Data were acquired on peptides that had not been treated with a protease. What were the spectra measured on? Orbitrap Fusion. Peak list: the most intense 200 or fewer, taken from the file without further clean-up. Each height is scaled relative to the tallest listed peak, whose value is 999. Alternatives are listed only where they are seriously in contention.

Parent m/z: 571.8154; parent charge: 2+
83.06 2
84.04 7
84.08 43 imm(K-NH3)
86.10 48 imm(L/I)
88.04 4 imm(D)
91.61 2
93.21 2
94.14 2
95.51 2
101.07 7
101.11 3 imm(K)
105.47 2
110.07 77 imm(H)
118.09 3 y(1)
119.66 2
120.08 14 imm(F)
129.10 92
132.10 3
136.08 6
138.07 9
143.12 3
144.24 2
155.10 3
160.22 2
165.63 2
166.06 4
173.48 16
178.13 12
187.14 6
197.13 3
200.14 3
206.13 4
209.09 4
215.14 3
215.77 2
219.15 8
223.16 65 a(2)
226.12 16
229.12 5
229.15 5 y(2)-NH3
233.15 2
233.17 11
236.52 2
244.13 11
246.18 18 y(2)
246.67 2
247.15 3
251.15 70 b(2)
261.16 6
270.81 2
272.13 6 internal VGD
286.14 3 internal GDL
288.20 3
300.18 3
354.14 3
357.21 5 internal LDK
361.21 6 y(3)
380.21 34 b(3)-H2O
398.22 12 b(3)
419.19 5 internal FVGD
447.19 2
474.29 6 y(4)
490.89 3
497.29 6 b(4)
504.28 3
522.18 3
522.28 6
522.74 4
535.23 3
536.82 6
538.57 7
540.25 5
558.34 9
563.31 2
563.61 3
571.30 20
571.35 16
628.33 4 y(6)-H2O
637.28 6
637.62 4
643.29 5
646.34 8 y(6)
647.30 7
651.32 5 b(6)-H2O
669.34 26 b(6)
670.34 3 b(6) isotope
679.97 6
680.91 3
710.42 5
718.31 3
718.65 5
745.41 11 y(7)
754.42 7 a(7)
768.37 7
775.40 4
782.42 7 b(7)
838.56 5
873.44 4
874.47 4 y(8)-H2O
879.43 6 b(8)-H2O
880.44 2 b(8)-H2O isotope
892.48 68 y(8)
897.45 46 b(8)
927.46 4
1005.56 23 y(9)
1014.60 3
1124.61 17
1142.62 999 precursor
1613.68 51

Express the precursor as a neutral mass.
The value is 1141.616 Da, the product of (m/z − 1.00728) and 2.

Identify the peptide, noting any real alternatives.
  HLFVGDLDKV (99%)

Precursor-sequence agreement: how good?
Theoretical m/z 571.8139; mass error +2.7 ppm.

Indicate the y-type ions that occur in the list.
y1, y2, y3, y4, y6, y7, y8 and y9.

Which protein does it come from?
Protein Shroom4 (SHROOM4, Q9ULL8), residues 1366 to 1375.

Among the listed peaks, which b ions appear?
b2, b3, b4, b6, b7 and b8.